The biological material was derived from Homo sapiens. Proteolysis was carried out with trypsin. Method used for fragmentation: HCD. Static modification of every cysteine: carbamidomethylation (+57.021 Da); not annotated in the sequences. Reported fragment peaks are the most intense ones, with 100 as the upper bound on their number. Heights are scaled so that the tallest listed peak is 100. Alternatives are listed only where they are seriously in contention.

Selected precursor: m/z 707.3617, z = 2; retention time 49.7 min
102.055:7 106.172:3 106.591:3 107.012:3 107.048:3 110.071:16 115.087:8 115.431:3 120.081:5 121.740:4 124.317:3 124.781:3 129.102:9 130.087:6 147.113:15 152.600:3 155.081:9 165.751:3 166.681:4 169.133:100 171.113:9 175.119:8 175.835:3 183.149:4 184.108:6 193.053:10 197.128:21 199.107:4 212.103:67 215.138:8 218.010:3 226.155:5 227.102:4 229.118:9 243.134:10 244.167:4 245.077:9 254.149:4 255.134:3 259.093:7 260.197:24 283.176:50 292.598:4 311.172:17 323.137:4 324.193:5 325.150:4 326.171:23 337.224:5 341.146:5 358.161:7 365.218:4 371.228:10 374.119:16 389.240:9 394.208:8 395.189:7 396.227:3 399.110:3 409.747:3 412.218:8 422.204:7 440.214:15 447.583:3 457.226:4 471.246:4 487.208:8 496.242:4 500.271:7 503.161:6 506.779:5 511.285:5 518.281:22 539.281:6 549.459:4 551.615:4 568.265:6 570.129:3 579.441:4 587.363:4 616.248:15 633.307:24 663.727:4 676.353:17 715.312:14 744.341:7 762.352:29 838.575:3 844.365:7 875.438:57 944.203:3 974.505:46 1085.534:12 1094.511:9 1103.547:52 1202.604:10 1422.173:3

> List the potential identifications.
1. GGPVQ[Deamidated]VLEDEELK (99%)

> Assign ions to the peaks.
y1 147.113, y2 260.197, y3 389.240, y4 518.281, y5 633.307, y6 762.352, y7 875.438, y8 974.505, y9 1103.547, y10 1202.604, b3 212.103, b4 311.172, b5 440.214, b6 539.281, y1-H2O 129.102, y1-NH3 130.087, y3-H2O 371.228, y4-H2O 500.271, y6-H2O 744.341, y9-H2O 1085.534, b5-H2O 422.204, a3 184.108, a4 283.176, a5 412.218, a6 511.285, internal GP 155.081, internal PV-CO 169.133, internal PV 197.128, internal LE-CO 215.138, internal VQ[Deamidated] 229.118, internal LE 243.134, internal ED 245.077, internal GPV 254.149, internal EE 259.093, internal PVQ[Deamidated] 326.171, internal LED 358.161, internal EDE 374.119, internal VLED 457.226, internal Q[Deamidated]VLE 471.246, internal EDEE 503.161, imm E 102.055

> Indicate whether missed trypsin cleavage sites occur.
Count: 0.

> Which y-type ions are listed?
y1, y2, y3, y4, y5, y6, y7, y8, y9 and y10.

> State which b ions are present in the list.
b3, b4, b5 and b6.

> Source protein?
Methanethiol oxidase (SELENBP1, Q13228), residues 358 to 370.